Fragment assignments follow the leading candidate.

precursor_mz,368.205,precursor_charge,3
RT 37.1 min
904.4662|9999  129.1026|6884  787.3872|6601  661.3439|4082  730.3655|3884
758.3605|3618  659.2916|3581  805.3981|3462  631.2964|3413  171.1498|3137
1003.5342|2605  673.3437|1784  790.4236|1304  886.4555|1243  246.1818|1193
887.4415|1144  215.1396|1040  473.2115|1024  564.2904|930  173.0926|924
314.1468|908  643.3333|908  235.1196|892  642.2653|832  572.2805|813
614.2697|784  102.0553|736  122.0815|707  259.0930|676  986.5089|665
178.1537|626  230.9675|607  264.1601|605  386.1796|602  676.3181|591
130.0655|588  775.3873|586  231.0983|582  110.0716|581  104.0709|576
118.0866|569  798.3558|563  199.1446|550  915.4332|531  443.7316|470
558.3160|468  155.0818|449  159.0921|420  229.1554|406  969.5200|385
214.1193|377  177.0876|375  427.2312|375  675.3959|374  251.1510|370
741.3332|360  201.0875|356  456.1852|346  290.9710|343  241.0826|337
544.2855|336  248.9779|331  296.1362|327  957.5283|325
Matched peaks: y1 +V (118.0866), y2 +K (246.1818), y5 +RSW (675.3959), y6 +D (790.4236), y7 +N (904.4662), y8 +V (1003.5342), b2 +VV (199.1446), y2-NH3 (229.1554), y7-H2O (886.4555), y7-NH3 (887.4415), y7-H2O^2 (443.7316), y8-NH3 (986.5089), a2 (171.1498), internal-NDR (386.1796), internal-NDRS (473.2115), internal-RSWK (558.3160), immonium W (159.0921)
Interpretation: VVNDRSWKV
Confidence in the match: very strong, 99%
Intensity explained: 31%
Cleavages seen: 6 of 8
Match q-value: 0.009

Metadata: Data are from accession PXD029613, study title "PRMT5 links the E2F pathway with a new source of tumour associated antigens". Species of origin: Homo sapiens. Recorded for this sample: strain: HCT116; material: colon cancer cells. The peptides went into the measurement without being digested by a protease. MS used: Orbitrap Fusion Lumos.